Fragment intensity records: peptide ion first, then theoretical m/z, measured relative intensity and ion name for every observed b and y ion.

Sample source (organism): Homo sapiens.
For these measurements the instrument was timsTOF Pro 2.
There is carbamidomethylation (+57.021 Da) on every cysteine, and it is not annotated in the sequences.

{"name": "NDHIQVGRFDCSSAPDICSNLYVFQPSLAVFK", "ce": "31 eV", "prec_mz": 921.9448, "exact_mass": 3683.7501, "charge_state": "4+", "mass": [381.231, 518.795, 568.329, 649.861, 664.403, 706.403, 761.456, 794.352, 889.514, 900.392, 1036.583, 1135.651, 1325.095], "I": [56, 61, 58, 51, 14, 50, 63, 100, 32, 70, 69, 40, 50], "assignment": ["y7++", "y9++", "y10++", "y11++", "y6+", "y12++", "y7+", "b14++", "y8+", "b16++", "y9+", "y10+", "b23++"]}

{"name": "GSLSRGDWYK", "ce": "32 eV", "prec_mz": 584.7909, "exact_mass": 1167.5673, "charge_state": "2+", "mass": [310.176, 345.177, 496.255, 611.282, 673.326, 859.406, 911.437, 1022.469], "I": [48, 54, 81, 27, 100, 64, 47, 46], "assignment": ["y2+", "b4+", "y3+", "y4+", "b7+", "b8+", "y7+", "b9+"]}

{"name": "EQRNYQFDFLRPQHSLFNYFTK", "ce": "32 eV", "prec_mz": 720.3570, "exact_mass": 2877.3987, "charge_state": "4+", "mass": [395.229, 410.205, 414.210, 466.747, 483.725, 510.263, 528.253, 541.239, 558.292, 578.793, 614.773, 672.335, 691.316, 749.365, 769.399, 819.374, 819.404, 825.941, 861.921, 899.475, 930.450, 932.488, 956.989, 966.443, 973.966, 1019.520, 1030.508, 1030.523, 1081.470, 1094.552, 1104.043, 1156.579, 1161.064, 1381.690], "I": [52, 65, 33, 70, 44, 51, 33, 27, 35, 91, 64, 82, 48, 40, 53, 40, 100, 52, 54, 62, 50, 59, 57, 24, 54, 49, 50, 90, 48, 63, 26, 45, 45, 34], "assignment": ["y3+", "y6++", "b3+", "y7++", "b7++", "y8++", "b4+", "b8++", "y4+", "y9++", "b9++", "y5+", "b5+", "b11++", "y12++", "b6+", "y6+", "y13++", "b13++", "y14++", "b14++", "y7+", "y15++", "b7+", "b15++", "y8+", "b16++", "y16++", "b8+", "y17++", "b17++", "y9+", "b18++", "y11+"]}

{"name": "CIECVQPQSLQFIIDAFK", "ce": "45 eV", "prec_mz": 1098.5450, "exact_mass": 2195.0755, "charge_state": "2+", "mass": [294.181, 480.245, 563.195, 593.329, 662.264, 706.413, 790.322, 853.482, 981.540, 1181.656, 1343.608, 1406.768, 1534.826], "I": [67, 69, 37, 69, 30, 51, 100, 58, 44, 31, 37, 52, 57], "assignment": ["y2+", "y4+", "b4+", "y5+", "b5+", "y6+", "b6+", "y7+", "y8+", "y10+", "b11+", "y12+", "y13+"]}

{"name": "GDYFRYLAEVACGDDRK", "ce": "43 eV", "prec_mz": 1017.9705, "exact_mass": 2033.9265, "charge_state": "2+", "mass": [303.214, 533.268, 986.473, 1115.516, 1445.652], "I": [45, 100, 50, 43, 39], "assignment": ["y2+", "y4+", "b8+", "b9+", "b12+"]}

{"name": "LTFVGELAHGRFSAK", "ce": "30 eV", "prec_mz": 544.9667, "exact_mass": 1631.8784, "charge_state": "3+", "mass": [518.297, 558.301, 586.812, 608.352, 636.346, 708.375, 709.881, 743.894, 760.404, 760.424, 802.432, 873.469], "I": [36, 38, 55, 29, 58, 50, 100, 61, 35, 4, 25, 26], "assignment": ["b5+", "y10++", "y11++", "y5+", "y12++", "b13++", "y13++", "b14++", "y14++", "b7+", "y7+", "y8+"]}

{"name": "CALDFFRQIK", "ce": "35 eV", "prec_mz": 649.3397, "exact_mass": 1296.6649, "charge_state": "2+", "mass": [345.159, 460.186, 544.357, 607.254, 691.425, 838.493, 910.424, 953.520, 1038.483, 1066.604, 1137.641, 1151.567], "I": [64, 100, 30, 27, 32, 28, 39, 81, 31, 57, 17, 32], "assignment": ["b3+", "b4+", "y4+", "b5+", "y5+", "y6+", "b7+", "y7+", "b8+", "y8+", "y9+", "b9+"]}

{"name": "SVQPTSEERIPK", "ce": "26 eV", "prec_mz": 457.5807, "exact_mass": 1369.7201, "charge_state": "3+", "mass": [244.166, 357.250, 429.738, 480.261, 513.351, 528.788, 592.817, 642.393, 771.436, 858.468, 959.516], "I": [49, 3, 64, 54, 22, 100, 35, 33, 26, 25, 27], "assignment": ["y2+", "y3+", "y7++", "y8++", "y4+", "y9++", "y10++", "y5+", "y6+", "y7+", "y8+"]}

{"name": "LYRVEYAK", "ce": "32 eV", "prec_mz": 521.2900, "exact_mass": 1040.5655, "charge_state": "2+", "mass": [381.213, 433.256, 510.256, 532.324, 609.324, 661.367, 765.425, 824.430, 895.467, 928.489], "I": [47, 56, 19, 25, 38, 100, 14, 42, 28, 21], "assignment": ["y3+", "b3+", "y4+", "b4+", "y5+", "b5+", "y6+", "b6+", "b7+", "y7+"]}

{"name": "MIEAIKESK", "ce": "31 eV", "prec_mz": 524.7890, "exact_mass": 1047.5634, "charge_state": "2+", "mass": [234.145, 245.132, 363.187, 374.174, 445.212, 491.282, 558.296, 604.366, 675.404, 686.391, 804.446, 815.433, 917.530], "I": [22, 15, 5, 17, 15, 30, 12, 29, 74, 11, 100, 10, 5], "assignment": ["y2+", "b2+", "y3+", "b3+", "b4+", "y4+", "b5+", "y5+", "y6+", "b6+", "y7+", "b7+", "y8+"]}

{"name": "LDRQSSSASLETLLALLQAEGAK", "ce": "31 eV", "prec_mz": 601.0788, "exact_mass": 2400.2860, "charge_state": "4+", "mass": [275.171, 385.219, 404.214, 475.251, 587.789, 600.310, 603.310, 638.312, 687.342, 694.854, 716.394, 751.396, 774.374, 786.915, 829.478, 845.411, 900.515, 901.499, 932.443, 1013.599, 1045.527, 1174.570, 1227.731, 1275.618, 1356.773], "I": [22, 25, 57, 58, 65, 44, 100, 68, 33, 81, 76, 43, 40, 59, 70, 75, 69, 10, 45, 54, 22, 25, 40, 35, 22], "assignment": ["y3+", "b3+", "y4+", "y5+", "b11++", "b5+", "y6+", "b12++", "b6+", "b13++", "y7+", "b14++", "b7+", "b15++", "y8+", "b8+", "y9+", "y18++", "b9+", "y10+", "b10+", "b11+", "y12+", "b12+", "y13+"]}

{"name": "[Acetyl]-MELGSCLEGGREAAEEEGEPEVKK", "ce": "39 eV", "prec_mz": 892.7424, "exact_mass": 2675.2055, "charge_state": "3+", "mass": [275.208, 303.101, 374.276, 416.185, 473.206, 522.764, 560.238, 587.285, 600.372, 616.774, 622.804, 658.322, 681.295, 716.813, 729.414, 752.332, 786.436, 800.894, 829.405, 833.353, 857.916, 915.478, 922.437, 962.396, 978.979, 1038.928, 1044.521, 1058.994, 1102.510, 1131.021, 1173.563, 1187.563, 1244.600, 1315.638, 1432.620, 1444.680, 1503.657], "I": [49, 100, 23, 69, 23, 39, 38, 30, 15, 28, 25, 40, 34, 22, 18, 51, 49, 15, 25, 16, 29, 17, 37, 26, 28, 29, 18, 15, 9, 36, 16, 30, 7, 10, 18, 6, 12], "assignment": ["y2+", "b2+", "y3+", "b3+", "b4+", "y9++", "b5+", "y10++", "y5+", "b11++", "y11++", "y12++", "b12++", "b13++", "y6+", "b14++", "y7+", "y14++", "y15++", "b7+", "y16++", "y8+", "y17++", "b8+", "y18++", "b19++", "y9+", "y19++", "y20++", "y21++", "y10+", "y22++", "y11+", "y12+", "b13+", "y13+", "b14+"]}

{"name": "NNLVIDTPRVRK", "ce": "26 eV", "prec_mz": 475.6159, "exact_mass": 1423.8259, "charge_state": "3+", "mass": [378.746, 436.259, 492.801, 542.335, 561.817, 598.877, 655.899, 669.357, 871.511], "I": [100, 19, 59, 89, 31, 69, 33, 81, 22], "assignment": ["y6++", "y7++", "y8++", "y9++", "b10++", "y10++", "y11++", "b6+", "y7+"]}

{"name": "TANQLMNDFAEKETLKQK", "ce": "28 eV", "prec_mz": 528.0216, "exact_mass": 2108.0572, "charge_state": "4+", "mass": [275.171, 415.194, 502.293, 516.350, 528.278, 537.811, 611.346, 617.398, 668.859, 725.880, 746.441, 791.401, 847.943, 874.536, 1003.578, 1074.615], "I": [66, 45, 51, 42, 44, 76, 36, 32, 55, 100, 25, 42, 49, 50, 25, 50], "assignment": ["y2+", "b4+", "y8++", "y4+", "b5+", "y9++", "y10++", "y5+", "y11++", "y12++", "y6+", "y13++", "y14++", "y7+", "y8+", "y9+"]}